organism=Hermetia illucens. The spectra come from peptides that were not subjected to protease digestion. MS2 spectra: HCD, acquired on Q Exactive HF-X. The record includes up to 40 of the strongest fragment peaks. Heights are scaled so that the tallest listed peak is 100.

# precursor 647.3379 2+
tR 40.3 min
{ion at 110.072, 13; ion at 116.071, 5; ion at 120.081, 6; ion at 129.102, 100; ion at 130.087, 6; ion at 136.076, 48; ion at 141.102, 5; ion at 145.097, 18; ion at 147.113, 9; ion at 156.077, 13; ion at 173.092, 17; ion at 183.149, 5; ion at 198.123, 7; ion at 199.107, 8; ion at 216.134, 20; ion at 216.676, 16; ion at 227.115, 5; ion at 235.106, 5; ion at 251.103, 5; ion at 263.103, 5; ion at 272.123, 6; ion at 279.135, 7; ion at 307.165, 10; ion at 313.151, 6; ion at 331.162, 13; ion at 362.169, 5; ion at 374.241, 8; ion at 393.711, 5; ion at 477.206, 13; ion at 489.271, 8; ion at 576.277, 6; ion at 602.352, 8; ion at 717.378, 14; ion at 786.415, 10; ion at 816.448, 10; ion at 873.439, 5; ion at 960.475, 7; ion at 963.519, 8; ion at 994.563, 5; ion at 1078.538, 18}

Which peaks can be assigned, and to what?
y1-18 at 129.10, b2 at 216.13, y9 at 1078.54, y6 at 717.38, b3 at 331.16, y7 at 816.45, y1 at 147.11, y8 at 963.52, y5 at 602.35, y3 at 374.24, y4 at 489.27, b2-17 at 199.11, b2-18 at 198.12, imm(F) at 120.08, b3-18 at 313.15, y1-17 at 130.09, DFV internal at 362.17

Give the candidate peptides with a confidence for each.
SKDFVDIDNIK (0.99)